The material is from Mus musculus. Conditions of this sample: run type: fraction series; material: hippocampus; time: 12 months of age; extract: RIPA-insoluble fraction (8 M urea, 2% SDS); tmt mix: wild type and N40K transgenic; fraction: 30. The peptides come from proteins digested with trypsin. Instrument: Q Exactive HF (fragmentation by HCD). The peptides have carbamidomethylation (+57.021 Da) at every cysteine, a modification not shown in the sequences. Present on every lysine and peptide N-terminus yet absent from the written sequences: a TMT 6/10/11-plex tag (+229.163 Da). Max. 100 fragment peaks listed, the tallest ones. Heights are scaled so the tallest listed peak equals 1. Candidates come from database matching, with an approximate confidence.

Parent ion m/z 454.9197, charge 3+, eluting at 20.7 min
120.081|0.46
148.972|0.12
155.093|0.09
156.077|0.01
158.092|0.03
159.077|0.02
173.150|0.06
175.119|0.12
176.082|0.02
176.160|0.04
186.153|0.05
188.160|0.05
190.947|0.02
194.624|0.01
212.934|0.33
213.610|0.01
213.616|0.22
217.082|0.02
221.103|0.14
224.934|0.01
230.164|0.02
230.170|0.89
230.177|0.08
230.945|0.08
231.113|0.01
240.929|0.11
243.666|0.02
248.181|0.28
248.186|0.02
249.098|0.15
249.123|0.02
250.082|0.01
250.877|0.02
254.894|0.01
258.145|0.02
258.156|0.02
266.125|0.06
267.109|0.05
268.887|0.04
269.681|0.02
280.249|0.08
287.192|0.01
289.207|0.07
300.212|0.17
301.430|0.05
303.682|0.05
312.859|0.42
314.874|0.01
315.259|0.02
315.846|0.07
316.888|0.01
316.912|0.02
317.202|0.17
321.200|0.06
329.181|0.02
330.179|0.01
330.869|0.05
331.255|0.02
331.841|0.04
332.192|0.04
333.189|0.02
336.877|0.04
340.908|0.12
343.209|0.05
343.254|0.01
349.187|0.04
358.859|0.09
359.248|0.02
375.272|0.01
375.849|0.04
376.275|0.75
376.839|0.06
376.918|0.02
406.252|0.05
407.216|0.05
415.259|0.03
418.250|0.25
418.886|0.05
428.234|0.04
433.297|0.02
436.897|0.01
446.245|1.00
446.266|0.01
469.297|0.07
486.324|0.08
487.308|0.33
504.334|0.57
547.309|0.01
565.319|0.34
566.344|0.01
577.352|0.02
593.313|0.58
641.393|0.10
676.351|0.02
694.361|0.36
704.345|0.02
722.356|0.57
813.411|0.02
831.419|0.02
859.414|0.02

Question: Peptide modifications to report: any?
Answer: The answer is no.

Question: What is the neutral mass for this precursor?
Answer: With 1.00728 as the proton mass, (m/z − 1.00728) × 3 = 1361.737 Da.

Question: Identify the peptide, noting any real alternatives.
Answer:
1. SEFEHQK [99%]

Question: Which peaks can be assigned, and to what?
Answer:
446.245,b2
230.170,tag ion
376.275,y1
593.313,b3
722.356,b4
504.334,y2
120.081,F immonium
694.361,a4
565.319,a3
487.308,y2-17
418.250,a2
317.202,b1
249.098,int. EH-18
641.393,y3
486.324,y2-18
289.207,a1
266.125,int. HQ
321.200,y3(2+)
267.109,int. EH
428.234,b2-18
859.414,b5
831.419,a5
704.345,b4-18
359.248,y1-17

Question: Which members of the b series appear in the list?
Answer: b1, b2, b3, b4 and b5.

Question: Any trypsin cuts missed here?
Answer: Missed cleavages: none.

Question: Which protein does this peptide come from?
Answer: Centrosomal protein of 83 kDa (Cep83, Q9D5R3), residues 151 to 157.

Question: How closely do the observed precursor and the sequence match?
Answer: Compared with the calculated m/z (454.9188), the error amounts to +2.0 ppm.